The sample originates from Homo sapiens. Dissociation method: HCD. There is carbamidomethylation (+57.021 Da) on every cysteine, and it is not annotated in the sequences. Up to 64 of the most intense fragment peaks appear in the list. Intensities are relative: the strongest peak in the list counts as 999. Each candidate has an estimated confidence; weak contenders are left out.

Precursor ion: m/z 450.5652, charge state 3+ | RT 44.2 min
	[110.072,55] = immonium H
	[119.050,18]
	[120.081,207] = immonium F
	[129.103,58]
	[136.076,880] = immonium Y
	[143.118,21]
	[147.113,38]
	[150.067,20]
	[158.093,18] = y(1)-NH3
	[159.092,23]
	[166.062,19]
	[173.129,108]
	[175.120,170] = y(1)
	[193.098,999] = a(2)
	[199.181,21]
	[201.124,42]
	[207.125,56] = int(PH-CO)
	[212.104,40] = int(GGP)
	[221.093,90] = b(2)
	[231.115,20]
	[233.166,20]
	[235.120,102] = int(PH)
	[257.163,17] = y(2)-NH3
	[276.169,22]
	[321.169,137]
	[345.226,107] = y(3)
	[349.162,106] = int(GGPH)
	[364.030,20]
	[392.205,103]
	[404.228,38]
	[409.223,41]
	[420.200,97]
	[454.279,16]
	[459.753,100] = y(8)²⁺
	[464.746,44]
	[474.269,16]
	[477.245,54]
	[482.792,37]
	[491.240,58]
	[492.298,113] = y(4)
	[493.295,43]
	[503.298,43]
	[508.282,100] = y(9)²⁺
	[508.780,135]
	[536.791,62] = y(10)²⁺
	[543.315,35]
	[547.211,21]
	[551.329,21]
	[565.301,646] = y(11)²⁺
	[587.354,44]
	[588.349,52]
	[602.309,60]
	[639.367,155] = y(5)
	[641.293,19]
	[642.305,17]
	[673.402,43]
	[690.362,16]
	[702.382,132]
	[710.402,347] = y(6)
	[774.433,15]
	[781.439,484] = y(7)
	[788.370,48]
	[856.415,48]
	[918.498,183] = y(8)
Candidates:
* GYGGPHAAFFAVR - high
Calculated monoisotopic mass: 1348.6677 Da; Intensity explained: 73%; Protein's organism: Homo sapiens; Stretches of unproven order: G1-Y2, A11-V12